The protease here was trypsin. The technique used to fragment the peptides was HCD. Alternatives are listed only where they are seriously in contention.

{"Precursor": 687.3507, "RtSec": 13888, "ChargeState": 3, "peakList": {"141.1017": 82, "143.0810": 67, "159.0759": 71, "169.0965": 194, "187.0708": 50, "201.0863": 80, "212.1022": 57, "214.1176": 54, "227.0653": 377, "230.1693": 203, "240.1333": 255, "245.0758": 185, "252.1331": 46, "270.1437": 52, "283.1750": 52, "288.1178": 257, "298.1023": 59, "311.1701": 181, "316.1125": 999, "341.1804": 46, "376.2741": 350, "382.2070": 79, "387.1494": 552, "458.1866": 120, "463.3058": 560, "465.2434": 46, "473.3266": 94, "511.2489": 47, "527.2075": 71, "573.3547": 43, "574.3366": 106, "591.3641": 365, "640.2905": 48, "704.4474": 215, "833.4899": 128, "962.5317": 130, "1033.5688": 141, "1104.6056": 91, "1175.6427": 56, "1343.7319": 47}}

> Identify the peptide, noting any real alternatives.
[+42.0106]-SDAAASATPAAAAEELQSK[+229.1629]
Confidence: 99%
Next best: n/a

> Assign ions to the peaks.
int(PA-CO) (141.1017) | int(AA) (143.0810) | int(AS) (159.0759) | int(PA) (169.0965) | int(DA) (187.0708) | int(AE) (201.0863) | int(AAA) (214.1176) | b(2)-H2O (227.0653) | intact tag (230.1693) | int(PAA) (240.1333) | b(2) (245.0758) | int(ATP-H2O) (252.1331) | int(ATP) (270.1437) | a(3) (288.1178) | b(3)-H2O (298.1023) | int(PAAA) (311.1701) | b(3) (316.1125) | int(ATPA) (341.1804) | y(1) (376.2741) | int(PAAAA) (382.2070) | b(4) (387.1494) | b(5) (458.1866) | y(2) (463.3058) | int(PAAAAE) (511.2489) | b(6)-H2O (527.2075) | y(3)-H2O (573.3547) | y(3)-NH3 (574.3366) | y(3) (591.3641) | y(4) (704.4474) | y(5) (833.4899) | y(6) (962.5317) | y(7) (1033.5688) | y(8) (1104.6056) | y(9) (1175.6427) | y(11) (1343.7319)

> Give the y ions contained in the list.
y1, y2, y3, y4, y5, y6, y7, y8, y9 and y11.